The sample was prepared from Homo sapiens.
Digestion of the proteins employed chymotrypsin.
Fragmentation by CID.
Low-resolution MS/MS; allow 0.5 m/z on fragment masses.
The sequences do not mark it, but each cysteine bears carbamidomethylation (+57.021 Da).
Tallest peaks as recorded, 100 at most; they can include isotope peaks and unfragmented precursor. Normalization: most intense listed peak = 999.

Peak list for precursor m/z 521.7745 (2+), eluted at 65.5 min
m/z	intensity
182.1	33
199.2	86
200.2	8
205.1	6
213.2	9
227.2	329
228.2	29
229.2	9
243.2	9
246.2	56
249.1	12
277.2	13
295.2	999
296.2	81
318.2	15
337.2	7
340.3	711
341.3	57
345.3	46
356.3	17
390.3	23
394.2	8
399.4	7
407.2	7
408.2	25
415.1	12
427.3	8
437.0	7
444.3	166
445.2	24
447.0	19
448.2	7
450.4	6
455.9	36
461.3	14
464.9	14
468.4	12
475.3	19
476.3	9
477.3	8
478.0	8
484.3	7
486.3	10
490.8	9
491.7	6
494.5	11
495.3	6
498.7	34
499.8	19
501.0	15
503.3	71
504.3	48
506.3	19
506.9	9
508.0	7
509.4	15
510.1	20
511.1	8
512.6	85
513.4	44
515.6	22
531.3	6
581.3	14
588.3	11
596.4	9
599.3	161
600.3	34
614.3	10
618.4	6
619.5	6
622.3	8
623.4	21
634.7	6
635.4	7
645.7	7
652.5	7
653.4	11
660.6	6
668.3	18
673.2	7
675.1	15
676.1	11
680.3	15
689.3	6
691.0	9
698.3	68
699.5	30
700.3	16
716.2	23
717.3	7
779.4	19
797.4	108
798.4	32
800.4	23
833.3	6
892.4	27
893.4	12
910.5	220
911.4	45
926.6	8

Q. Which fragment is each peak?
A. 246.2 = y2 | 345.3 = y3 | 444.3 = y4 | 800.4 = y8 | 340.3 = b3 | 599.3 = b6 | 698.3 = b7 | 797.4 = b8 | 910.5 = b9 | 892.4 = b9-H2O | 512.6 = precursor-H2O^2 | 445.2 = y4 isotope | 600.3 = b6 isotope | 699.5 = b7 isotope | 798.4 = b8 isotope | 893.4 = b9-H2O isotope | 911.4 = b9 isotope

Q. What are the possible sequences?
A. ELPDGSVVIN
Chance of being right: 0.99

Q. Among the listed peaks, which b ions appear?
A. b3, b6, b7, b8 and b9.

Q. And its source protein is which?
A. Sialidase-1 (NEU1, Q99519), residues 269 to 278.

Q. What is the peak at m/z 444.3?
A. m/z 444.3 is assigned as y4, that is, the last 4 residues (VVIN), charge 1+.